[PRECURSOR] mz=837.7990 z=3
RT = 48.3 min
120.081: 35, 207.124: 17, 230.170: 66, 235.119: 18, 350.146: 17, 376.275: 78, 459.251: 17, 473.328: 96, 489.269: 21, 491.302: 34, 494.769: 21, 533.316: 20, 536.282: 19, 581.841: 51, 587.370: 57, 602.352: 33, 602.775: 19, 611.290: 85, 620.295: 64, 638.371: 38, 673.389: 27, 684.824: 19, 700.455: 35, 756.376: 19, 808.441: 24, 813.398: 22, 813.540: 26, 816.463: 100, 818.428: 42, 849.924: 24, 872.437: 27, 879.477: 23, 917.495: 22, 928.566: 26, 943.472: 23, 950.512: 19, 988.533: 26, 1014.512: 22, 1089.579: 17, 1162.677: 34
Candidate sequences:
1) [+229.1629]-MSLQEVATLM[+15.9949]PHDLINPK[+229.1629] (prob. 99%)
Intensity explained: 56%
From protein: DNA-directed RNA polymerase subunit beta (rpoB, A0ABX6NLD5)
Position in protein: 478-495
Taxon: Oceanidesulfovibrio marinus
Observed mass: 2510.375 Da
Order taken from the database: M1-E5, L9-M10
Peak identities:
ion	m/z
parent-CH4SO^3	816.463
y(2)	473.328
y(1)	376.275
whole tag	230.170
y(3)	587.370
y(8)^2	581.841
b(5)	818.428
y(4)	700.455
y(8)	1162.677
y(6)	928.566
b(7)	988.533
y(5)	813.540
b(13)^2	849.924
b(6)	917.495
y(7)^2	533.316
PH internal	235.119
PH-CO internal	207.124
b(8)	1089.579
PHD internal	350.146

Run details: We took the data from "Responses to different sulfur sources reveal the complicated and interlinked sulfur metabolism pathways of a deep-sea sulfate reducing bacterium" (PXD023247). In terms of species, the sample is from Oceanidesulfovibrio marinus. Recorded for this sample: run type: fraction series; strain: CS1; material: cells. Protein digestion was performed with trypsin. How were the spectra acquired? On Q Exactive Plus, using HCD.